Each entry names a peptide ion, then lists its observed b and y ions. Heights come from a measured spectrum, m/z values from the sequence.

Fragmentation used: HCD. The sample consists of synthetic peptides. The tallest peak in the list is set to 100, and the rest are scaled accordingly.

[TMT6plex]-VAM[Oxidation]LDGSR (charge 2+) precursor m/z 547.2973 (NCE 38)
319.1725; 100 y3 | 175.1190; 29 y1 | 329.2386; 18 b1 | 400.2757; 12 b2 | 775.4221; 10 b5 | 434.1994; 3 y4
765.3560; 3 y7 | 660.3952; 2 b4 | 832.4436; 2 b6 | 262.1510; 1 y2 | 919.4756; 1 b7

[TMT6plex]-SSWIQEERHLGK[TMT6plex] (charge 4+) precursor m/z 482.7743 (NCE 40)
404.2343; 100 b2 | 590.3136; 76 b3 | 433.2972; 62 y2 | 613.3462; 48 y8^2 | 317.2022; 33 b1 | 549.3169; 28 y7^2
484.7956; 26 y6^2 | 546.3813; 21 y3 | 683.4402; 15 y4 | 703.3976; 12 b4 | 420.2743; 9 y5^2 | 342.2237; 8 y4^2
669.8882; 8 y9^2 | 623.3249; 7 b8^2 | 831.4562; 3 b5

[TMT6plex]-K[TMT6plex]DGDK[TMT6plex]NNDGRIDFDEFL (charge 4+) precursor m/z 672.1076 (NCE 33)
803.0867; 100 b15^3 | 760.0726; 39 b14^3 | 852.1096; 34 b16^3 | 525.6296; 33 b8^3 | 279.1703; 25 y2 | 132.1019; 23 y1
351.7312; 22 b2^2 | 437.7554; 11 b4^2 | 787.9407; 11 b8^2 | 587.4281; 8 b1 | 894.5020; 7 b10^2 | 874.5035; 6 b4
1111.5419; 6 y9 | 702.4550; 5 b2 | 992.4841; 5 y15^2 | 596.6704; 4 b10^3 | 294.2177; 3 b1^2 | 487.2873; 3 b7^3
634.3651; 3 b11^3 | 906.4599; 3 y13^2

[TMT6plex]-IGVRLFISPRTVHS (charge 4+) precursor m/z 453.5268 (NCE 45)
456.9608; 100 b10^3 | 328.2263; 79 b4^2 | 458.3025; 79 b6^2 | 400.2757; 76 b2 | 558.3605; 58 b8^2 | 343.2543; 34 b1
499.3441; 34 b3 | 514.8445; 33 b7^2 | 106.0499; 27 y1 | 243.1088; 24 y2 | 384.7683; 22 b5^2 | 490.6433; 22 b11^3
606.8870; 22 b9^2 | 783.4108; 8 y7

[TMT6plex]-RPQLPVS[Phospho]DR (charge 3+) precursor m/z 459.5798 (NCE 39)
175.1190; 100 y1 | 483.3241; 31 b2 | 362.7370; 22 b4^2 | 306.1950; 21 b3^2 | 411.2634; 19 b5^2 | 460.7976; 12 b6^2
290.1459; 10 y2 | 193.6393; 7 b1^2 | 242.1657; 6 b2^2 | 386.2713; 5 b1 | 611.3827; 5 b3 | 724.4667; 4 b4